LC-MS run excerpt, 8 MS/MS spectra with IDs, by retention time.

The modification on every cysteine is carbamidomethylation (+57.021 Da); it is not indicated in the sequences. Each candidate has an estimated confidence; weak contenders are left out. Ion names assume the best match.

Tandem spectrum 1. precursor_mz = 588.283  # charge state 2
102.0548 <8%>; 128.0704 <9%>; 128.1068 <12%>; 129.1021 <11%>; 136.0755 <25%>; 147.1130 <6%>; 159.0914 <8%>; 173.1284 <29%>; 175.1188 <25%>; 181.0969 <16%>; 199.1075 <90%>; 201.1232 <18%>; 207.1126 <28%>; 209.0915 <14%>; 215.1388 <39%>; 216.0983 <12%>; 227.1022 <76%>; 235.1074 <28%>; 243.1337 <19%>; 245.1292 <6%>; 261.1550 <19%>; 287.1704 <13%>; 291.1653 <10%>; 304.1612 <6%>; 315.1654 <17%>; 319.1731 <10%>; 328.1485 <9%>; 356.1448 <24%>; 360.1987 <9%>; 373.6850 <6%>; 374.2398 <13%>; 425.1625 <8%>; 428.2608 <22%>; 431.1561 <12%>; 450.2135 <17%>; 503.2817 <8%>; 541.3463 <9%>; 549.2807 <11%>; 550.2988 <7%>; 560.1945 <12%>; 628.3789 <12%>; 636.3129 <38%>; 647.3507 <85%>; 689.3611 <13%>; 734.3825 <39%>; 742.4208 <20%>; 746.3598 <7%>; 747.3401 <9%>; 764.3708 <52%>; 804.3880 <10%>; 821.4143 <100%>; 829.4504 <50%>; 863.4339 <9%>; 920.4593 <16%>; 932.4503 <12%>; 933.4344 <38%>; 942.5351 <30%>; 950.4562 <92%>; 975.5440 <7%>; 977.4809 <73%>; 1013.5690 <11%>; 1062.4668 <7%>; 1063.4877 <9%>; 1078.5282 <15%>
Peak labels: 147.1130 y1 +K | 261.1550 y2 +N | 374.2398 y3 +I | 503.2817 y4 +E | 689.3611 y5 +W | 804.3880 y6 +D | 933.4344 y7 +E | 1062.4668 y8 +E | 243.1337 b2 +LE | 129.1021 y1-H2O | 215.1388 a2 | 102.0548 immonium E | 159.0914 immonium W
Matches: {"LEEDWEINK": "90%"}
Order taken from the database: none

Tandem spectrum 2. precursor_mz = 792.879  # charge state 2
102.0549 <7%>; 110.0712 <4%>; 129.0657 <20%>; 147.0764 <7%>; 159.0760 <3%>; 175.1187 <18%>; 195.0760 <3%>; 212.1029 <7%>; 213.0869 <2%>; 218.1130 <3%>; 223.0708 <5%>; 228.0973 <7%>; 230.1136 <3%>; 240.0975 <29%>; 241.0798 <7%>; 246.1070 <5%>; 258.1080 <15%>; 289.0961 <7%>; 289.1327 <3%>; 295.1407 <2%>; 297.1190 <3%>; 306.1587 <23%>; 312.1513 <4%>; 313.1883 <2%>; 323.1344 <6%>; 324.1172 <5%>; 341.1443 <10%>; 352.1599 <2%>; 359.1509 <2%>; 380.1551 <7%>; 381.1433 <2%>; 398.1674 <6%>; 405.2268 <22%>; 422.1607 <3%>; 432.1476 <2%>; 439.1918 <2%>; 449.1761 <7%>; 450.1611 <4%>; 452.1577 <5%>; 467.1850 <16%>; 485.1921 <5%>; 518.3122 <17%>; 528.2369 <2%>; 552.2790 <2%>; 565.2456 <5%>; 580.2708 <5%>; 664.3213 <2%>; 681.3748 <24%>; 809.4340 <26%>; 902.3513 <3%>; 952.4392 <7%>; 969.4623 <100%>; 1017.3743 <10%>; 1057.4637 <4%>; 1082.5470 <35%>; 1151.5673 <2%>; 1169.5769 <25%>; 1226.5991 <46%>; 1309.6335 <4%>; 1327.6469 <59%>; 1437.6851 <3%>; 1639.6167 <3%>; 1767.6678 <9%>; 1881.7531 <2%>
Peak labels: 175.1187 y1 +R | 306.1587 y2 +M | 405.2268 y3 +V | 518.3122 y4 +L | 681.3748 y5 +Y | 809.4340 y6 +Q | 969.4623 y7 +C | 1082.5470 y8 +I | 1169.5769 y9 +S | 1226.5991 y10 +G | 1327.6469 y11 +T | 664.3213 y11(2+) | 258.1080 b2 +EQ | 289.1327 y2-NH3 | 952.4392 y7-NH3 | 1151.5673 y9-H2O | 1309.6335 y11-H2O | 1437.6851 y12-H2O | 240.0975 b2-H2O | 241.0798 b2-NH3 | 341.1443 b3-H2O | 398.1674 b4-H2O | 102.0549 a1 | 230.1136 a2 | 159.0760 int. TG | 228.0973 int. TGS-H2O | 246.1070 int. TGS | 289.0961 int. CQ | 452.1577 int. CQY | 565.2456 int. ICQY
Matches: {"EQTGSICQYLVMR": "99%"}
Order taken from the database: E1-Q2

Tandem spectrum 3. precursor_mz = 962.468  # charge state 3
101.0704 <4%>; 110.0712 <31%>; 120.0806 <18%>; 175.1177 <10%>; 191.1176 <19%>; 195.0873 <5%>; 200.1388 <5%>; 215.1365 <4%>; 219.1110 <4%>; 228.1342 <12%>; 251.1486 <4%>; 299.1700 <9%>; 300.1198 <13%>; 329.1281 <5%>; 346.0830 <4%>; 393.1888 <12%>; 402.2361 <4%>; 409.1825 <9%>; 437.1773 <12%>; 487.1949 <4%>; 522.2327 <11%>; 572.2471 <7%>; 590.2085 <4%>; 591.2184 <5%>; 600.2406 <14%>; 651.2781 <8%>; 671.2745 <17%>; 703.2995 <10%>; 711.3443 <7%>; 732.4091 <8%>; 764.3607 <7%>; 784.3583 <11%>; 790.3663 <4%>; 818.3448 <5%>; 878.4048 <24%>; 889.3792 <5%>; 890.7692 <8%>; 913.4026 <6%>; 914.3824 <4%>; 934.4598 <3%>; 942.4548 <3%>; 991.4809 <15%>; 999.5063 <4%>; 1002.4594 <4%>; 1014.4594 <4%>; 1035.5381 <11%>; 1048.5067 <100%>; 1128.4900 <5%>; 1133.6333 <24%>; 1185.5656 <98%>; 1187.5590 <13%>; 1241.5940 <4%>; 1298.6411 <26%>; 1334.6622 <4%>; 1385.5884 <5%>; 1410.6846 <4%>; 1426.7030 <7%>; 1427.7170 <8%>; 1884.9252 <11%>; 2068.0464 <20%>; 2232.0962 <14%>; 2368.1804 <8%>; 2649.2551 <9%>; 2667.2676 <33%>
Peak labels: 175.1177 y1 +R | 393.1888 y3 +SM | 522.2327 y4 +E | 651.2781 y5 +E | 764.3607 y6 +I | 878.4048 y7 +N | 991.4809 y8 +L | 1048.5067 y9 +G | 1185.5656 y10 +H | 1298.6411 y11 +L | 1426.7030 y12 +Q | 942.4548 y16(2+) | 2068.0464 y18 +AI | 2368.1804 y20 +HY | 2667.2676 y23 +PSD | 219.1110 b2 +AF | 818.3448 b7 | 889.3792 b8 +A | 1002.4594 b9 +I | 2649.2551 y23-H2O | 191.1176 a2 | 195.0873 int. HG | 200.1388 int. LN-CO | 228.1342 int. LN | 251.1486 int. LH | 300.1198 int. PSD | 437.1773 int. PSDH | 600.2406 int. PSDHY | 671.2745 int. PSDHYA | 101.0704 immonium Q | 110.0712 immonium H | 120.0806 immonium F | 1427.7170 y12 iso1
Matches: {"AFPSDHYAIESQLQLHGLNIEESMR": "99%"}
Order taken from the database: A1-F2, P3-D5, H6-Y7, E10-L13, S23-M24

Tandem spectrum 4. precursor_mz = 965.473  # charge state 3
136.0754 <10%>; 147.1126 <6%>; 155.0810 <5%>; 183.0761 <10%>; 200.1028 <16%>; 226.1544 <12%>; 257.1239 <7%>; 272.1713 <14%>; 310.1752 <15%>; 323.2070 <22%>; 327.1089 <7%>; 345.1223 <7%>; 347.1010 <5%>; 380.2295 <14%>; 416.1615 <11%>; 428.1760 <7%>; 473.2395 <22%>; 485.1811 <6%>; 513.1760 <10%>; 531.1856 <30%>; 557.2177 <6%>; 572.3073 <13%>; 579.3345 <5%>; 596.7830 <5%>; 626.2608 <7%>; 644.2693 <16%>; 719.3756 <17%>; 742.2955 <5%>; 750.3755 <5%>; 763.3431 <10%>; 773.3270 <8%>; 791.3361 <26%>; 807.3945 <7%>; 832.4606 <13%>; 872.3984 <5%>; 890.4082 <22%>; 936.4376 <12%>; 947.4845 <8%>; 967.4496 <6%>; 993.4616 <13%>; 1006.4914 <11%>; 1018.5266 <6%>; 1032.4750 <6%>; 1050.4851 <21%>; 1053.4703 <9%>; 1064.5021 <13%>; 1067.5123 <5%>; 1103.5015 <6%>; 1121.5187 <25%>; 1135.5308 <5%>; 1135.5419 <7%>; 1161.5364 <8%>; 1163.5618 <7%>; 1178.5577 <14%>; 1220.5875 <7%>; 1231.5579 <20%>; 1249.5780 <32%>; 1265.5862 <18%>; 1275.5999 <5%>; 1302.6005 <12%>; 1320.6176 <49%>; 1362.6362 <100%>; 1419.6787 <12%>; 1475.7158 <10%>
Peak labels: 147.1126 y1 +K | 310.1752 y2 +Y | 473.2395 y3 +Y | 572.3073 y4 +V | 719.3756 y5 +F | 832.4606 y6 +L | 947.4845 y7 +D | 1018.5266 y8 +A | 1178.5577 y9 +C | 1265.5862 y10 +S | 1362.6362 y11 +P | 1475.7158 y12 +L | 200.1028 b2 +AQ | 257.1239 b3 +G | 1006.4914 b10 | 1135.5419 b11 +E | 596.7830 b12(2+) +G | 1249.5780 b13 +G | 1320.6176 b14 +A | 1419.6787 b15 +V | 1161.5364 y9-NH3 | 993.4616 y18-H2O(2+) | 183.0761 b2-NH3 | 1231.5579 b13-H2O | 1302.6005 b14-H2O | 155.0810 int. GP | 226.1544 int. PK | 323.2070 int. PPK | 345.1223 int. PSC | 347.1010 int. CAD | 380.2295 int. GPPK | 416.1615 int. PSCA | 428.1760 int. PNTD | 531.1856 int. PSCAD | 557.2177 int. PNTDE | 644.2693 int. PSCADL | 136.0754 immonium Y
Matches: {"AQGPPKPNTDEGGAVLPSCADLFVYYK": "99%"}
Order taken from the database: A1-Q2, P4-D10

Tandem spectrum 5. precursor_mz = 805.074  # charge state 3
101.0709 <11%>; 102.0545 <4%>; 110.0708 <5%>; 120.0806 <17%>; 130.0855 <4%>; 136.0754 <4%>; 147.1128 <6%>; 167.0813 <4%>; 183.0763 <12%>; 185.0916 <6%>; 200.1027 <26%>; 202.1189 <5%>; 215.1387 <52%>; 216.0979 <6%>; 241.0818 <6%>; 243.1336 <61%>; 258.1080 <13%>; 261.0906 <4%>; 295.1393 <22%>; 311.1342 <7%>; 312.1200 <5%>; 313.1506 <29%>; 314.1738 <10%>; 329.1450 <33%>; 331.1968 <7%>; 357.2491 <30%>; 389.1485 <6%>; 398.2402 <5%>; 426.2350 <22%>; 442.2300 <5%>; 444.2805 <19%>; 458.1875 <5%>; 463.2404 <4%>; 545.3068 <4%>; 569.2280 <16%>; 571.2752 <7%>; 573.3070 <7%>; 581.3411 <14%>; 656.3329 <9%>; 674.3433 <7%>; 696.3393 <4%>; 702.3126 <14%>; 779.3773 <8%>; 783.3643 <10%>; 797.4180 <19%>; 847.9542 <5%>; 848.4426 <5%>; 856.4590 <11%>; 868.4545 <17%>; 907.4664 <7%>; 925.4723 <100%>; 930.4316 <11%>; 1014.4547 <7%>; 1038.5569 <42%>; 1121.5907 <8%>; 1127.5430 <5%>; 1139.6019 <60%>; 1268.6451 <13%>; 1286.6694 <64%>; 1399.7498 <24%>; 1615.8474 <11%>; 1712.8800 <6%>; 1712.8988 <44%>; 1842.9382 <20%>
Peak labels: 147.1128 y1 +K | 357.2491 y3 +PL | 444.2805 y4 +S | 581.3411 y5 +H | 797.4180 y7 +SE | 868.4545 y8 +A | 925.4723 y9 +G | 463.2404 y9(2+) | 1038.5569 y10 +L | 1139.6019 y11 +T | 1286.6694 y12 +F | 1399.7498 y13 +L | 856.4590 y16(2+) +PSQ | 1842.9382 y17 +M | 243.1336 b2 +LE | 314.1738 b3 +A | 442.2300 b4 +Q | 571.2752 b5 +E | 702.3126 b6 +M | 1014.4547 b9 +PSQ | 1127.5430 b10 +L | 130.0855 y1-NH3 | 907.4664 y9-H2O | 1121.5907 y11-H2O | 215.1387 a2 | 167.0813 int. PS-H2O | 185.0916 int. PS | 200.1027 int. AQ | 216.0979 int. SQ | 258.1080 int. QE | 261.0906 int. EM | 295.1393 int. PSQ-H2O | 311.1342 int. EAQ-H2O | 313.1506 int. PSQ | 329.1450 int. EAQ | 389.1485 int. QEM | 426.2350 int. PSQL | 458.1875 int. EAQE | 573.3070 int. PSQLF | 101.0709 immonium Q | 102.0545 immonium E | 110.0708 immonium H | 120.0806 immonium F
Matches: {"LEAQEMPSQLFTLGASEHSPLK": "99%"}
Order taken from the database: L1-E2, P7-Q9, S16-E17, P20-L21

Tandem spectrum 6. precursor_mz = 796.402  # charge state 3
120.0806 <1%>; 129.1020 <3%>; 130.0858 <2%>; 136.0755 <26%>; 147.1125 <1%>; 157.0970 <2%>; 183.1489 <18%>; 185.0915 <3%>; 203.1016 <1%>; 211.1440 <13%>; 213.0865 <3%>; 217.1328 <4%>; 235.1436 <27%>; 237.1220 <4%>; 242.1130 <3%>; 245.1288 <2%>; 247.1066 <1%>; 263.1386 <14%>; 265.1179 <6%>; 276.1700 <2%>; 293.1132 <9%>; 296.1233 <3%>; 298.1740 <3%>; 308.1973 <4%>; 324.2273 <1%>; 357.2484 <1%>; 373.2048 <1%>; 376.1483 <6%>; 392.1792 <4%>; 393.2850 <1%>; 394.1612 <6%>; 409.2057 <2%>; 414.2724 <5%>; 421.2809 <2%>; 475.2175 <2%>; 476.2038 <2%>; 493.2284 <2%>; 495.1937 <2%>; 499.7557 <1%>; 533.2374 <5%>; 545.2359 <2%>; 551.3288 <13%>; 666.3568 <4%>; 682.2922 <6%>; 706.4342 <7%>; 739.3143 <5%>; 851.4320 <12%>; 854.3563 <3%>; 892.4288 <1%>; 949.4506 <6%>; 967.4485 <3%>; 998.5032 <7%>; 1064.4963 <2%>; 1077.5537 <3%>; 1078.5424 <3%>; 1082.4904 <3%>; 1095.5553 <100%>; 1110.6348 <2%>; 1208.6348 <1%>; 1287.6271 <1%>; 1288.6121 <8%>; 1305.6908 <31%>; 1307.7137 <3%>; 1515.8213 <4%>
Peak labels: 147.1125 y1 +K | 357.2484 y3 +PL | 414.2724 y4 +G | 551.3288 y5 +H | 276.1700 y5(2+) | 666.3568 y6 +D | 851.4320 y8 +GQ | 998.5032 y9 +F | 499.7557 y9(2+) | 1095.5553 y10 +P | 1208.6348 y11 +I | 1305.6908 y12 +P | 1515.8213 y14 +PL | 263.1386 b2 +VY | 392.1792 b3 +E | 493.2284 b4 +T | 1082.4904 b9 | 1064.4963 b19(2+) | 129.1020 y1-H2O | 130.0858 y1-NH3 | 1077.5537 y10-H2O | 245.1288 b2-H2O | 475.2175 b4-H2O | 854.3563 b7-H2O | 235.1436 a2 | 157.0970 int. SP-CO | 183.1489 int. PL-CO | 185.0915 int. SP | 211.1440 int. PL | 237.1220 int. TY-CO | 247.1066 int. TY-H2O | 265.1179 int. TY | 293.1132 int. YE | 298.1740 int. SPL | 308.1973 int. PLP | 324.2273 int. LPI | 376.1483 int. YET-H2O | 394.1612 int. YET | 421.2809 int. PLPI | 545.2359 int. PFGQD | 682.2922 int. PFGQDH | 120.0806 immonium F | 136.0755 immonium Y
Matches: {"VYETYESPLPIPFGQDHGPLK": "99%"}
Order taken from the database: V1-Y2, Y5-S7, P8-L9, G14-Q15

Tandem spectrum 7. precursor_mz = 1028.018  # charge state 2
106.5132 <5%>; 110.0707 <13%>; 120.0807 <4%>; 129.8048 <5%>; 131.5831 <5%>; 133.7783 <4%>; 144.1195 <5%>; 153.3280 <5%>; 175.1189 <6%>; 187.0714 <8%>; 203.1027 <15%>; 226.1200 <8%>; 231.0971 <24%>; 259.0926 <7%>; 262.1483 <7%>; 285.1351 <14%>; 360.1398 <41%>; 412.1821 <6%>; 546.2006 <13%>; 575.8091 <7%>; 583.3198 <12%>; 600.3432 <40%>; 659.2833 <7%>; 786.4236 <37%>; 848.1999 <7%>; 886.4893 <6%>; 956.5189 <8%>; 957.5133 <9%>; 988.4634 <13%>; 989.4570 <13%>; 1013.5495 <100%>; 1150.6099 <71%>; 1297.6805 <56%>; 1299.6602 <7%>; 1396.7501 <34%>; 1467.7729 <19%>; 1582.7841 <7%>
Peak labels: 175.1189 y1 +R | 262.1483 y2 +S | 600.3432 y5 +PQI | 786.4236 y6 +W | 956.5189 y8 +AV | 1013.5495 y9 +G | 1150.6099 y10 +H | 575.8091 y10(2+) | 1297.6805 y11 +F | 1396.7501 y12 +V | 1467.7729 y13 +A | 1582.7841 y14 +D | 231.0971 b2 +TE | 360.1398 b3 +E | 659.2833 b6 +IDA | 583.3198 y5-NH3 | 203.1027 a2 | 187.0714 int. DA | 226.1200 int. PQ | 259.0926 int. EE | 285.1351 int. FH | 110.0707 immonium H | 120.0807 immonium F
Matches: {"TEEIDAVFHGAVWPQISR": "99%"}
Order taken from the database: T1-E2, A11-V12, P14-I16

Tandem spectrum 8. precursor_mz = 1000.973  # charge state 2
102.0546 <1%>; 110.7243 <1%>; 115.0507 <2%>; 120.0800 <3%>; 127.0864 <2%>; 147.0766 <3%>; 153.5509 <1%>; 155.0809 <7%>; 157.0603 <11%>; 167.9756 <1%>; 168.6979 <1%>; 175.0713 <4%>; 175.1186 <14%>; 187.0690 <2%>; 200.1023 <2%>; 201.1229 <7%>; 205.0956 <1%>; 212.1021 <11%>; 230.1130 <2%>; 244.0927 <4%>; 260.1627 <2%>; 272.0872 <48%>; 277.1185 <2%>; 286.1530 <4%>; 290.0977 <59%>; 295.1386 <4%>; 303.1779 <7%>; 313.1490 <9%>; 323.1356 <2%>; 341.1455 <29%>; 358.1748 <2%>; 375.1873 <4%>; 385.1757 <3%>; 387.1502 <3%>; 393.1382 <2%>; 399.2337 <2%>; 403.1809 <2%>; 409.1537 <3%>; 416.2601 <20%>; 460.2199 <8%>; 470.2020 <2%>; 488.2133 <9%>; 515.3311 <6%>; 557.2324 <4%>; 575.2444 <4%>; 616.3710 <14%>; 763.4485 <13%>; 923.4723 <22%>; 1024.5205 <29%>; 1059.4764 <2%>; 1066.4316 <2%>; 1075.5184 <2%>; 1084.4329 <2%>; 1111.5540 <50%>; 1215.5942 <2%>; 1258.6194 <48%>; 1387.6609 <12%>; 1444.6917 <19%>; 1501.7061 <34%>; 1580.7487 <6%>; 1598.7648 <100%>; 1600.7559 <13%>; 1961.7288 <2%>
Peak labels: 175.1186 y1 +R | 303.1779 y2 +Q | 416.2601 y3 +L | 515.3311 y4 +V | 616.3710 y5 +T | 763.4485 y6 +F | 923.4723 y7 +C | 1024.5205 y8 +T | 1111.5540 y9 +S | 1258.6194 y10 +F | 1387.6609 y11 +E | 1444.6917 y12 +G | 1501.7061 y13 +G | 1598.7648 y14 +P | 175.0713 b2 +SS | 290.0977 b3 +D | 403.1809 b4 +L | 286.1530 y2-NH3 | 399.2337 y3-NH3 | 1580.7487 y14-H2O | 157.0603 b2-H2O | 272.0872 b3-H2O | 385.1757 b4-H2O | 147.0766 a2 | 375.1873 a4 | 115.0507 int. GG | 127.0864 int. PG-CO | 155.0809 int. PG | 187.0690 int. GE | 201.1229 int. TV | 212.1021 int. PGG | 244.0927 int. GGE | 277.1185 int. EF | 341.1455 int. PGGE | 409.1537 int. TCF | 488.2133 int. PGGEF | 575.2444 int. PGGEFS | 102.0546 immonium E | 120.0800 immonium F
Matches: {"SSDLPGGEFSTCFTVLQR": "99%"}
Order taken from the database: none

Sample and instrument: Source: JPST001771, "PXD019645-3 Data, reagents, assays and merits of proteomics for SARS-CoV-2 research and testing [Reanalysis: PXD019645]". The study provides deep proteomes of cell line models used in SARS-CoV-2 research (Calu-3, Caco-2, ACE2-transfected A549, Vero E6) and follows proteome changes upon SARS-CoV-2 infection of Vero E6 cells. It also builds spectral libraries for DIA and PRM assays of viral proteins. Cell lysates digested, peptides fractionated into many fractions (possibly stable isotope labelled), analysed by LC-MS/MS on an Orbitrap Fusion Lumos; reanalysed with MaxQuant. Sample conditions: material: cells. Protein digestion was performed with trypsin. The data come from Orbitrap Fusion Lumos.